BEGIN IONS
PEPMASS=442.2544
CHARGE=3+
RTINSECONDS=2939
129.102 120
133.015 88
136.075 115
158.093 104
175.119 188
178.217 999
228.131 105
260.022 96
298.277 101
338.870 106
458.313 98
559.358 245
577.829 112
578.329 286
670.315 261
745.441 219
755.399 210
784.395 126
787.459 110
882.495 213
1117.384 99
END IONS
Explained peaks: 175.119 y(1), 458.313 y(4), 559.358 y(5), 745.441 y(6), 882.495 y(7), 158.093 y(1)-NH3
Ranked matches:
- ISK(gg)HWTGILR (0.99)
Chemical formula: C60H97N19O15
Share of listed intensity explained: 27%
Cleavages seen: 5 of 9
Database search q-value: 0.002
Protein: Phospholipid scramblase 1 (PLSCR1, O15162)
Protein positions: 259-268
Measured neutral mass: 1323.741 Da
Order not fixed by the main ion series: I1-K3, G7-L9

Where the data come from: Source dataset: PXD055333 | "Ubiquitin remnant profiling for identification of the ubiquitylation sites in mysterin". Taxonomy: Homo sapiens. Sample details: strain: HEK293T; material: cells; genotype: mysterin RING finger and ATPase mutant (H4014N/K2426A/K2775A) overexpression; extract: K-ε-GG ubiquitin remnant peptide enrichment. Proteins were subjected to digestion with trypsin. Acquired on Orbitrap Fusion Lumos with HCD.